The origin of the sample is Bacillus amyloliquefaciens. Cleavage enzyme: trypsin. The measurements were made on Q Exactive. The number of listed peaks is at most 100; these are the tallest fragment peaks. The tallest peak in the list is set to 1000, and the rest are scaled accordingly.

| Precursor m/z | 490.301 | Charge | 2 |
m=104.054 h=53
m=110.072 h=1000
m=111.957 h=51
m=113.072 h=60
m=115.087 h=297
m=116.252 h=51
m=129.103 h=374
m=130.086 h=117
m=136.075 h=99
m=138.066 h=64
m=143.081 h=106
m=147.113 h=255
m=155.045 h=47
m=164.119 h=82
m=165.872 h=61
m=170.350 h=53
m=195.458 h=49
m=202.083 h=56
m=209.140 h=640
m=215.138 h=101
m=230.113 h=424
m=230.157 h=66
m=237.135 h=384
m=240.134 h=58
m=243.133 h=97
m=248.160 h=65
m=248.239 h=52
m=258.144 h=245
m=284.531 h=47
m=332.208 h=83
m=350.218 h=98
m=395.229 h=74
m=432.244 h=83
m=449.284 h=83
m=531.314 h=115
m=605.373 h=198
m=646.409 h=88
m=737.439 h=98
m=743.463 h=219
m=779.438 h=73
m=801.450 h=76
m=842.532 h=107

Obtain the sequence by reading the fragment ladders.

Taking the precursor at m/z 490.301 with its charge of 2+, we get a neutral mass of 978.587 Da.

Beginning at water plus a proton (19.018), read the y ions from the C-terminus:
y1 147.113: +128.095 = K
y? 432.244: +285.131 = perhaps E + R, or V + W (order unknown)
y? 531.314: +99.070 = V
y? 743.463: +212.149 = perhaps L/I + V (order unknown)
y? 842.532: +99.069 = V
Step from the final y ion to the whole peptide (MH+): 137.06 = H

b series from the N-terminal end, starting value H+ (1.007):
b2 237.135: +236.128 = perhaps H + V (order unknown)
b3 350.218: +113.083 = L/I
b4 449.284: +99.066 = V
b? 605.373: +156.089 = perhaps R, or G + V (order unknown)
The last b ion falls 356.21 short of MH+ minus water, which corresponds to a gap that this step does not resolve

Joining the ladders at b 605.373 and y 432.244: 57.02 = G
Joining the ladders at b 605.373 and y 147.113: 228.12 = perhaps D + L/I, or E + V (order unknown)

What the steps support is HVLVVG[228.12 Da]K; they leave the rest open. Read L as L or I.

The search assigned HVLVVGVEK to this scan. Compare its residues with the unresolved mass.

- VE: calculated 228.111, observed 228.12
Peptide mass: 978.586 Da (calculated).

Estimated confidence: high, 99%
Ion assignments: immonium H (110.07); y1-H2O (129.10); y1-NH3 (130.09); y1 (147.11); a2 (209.14); b2 (237.14); y2-H2O (258.14); b3-H2O (332.21); b3 (350.22); y4 (432.24); b4 (449.28); y5 (531.31); b6 (605.37); y7 (743.46); y8 (842.53)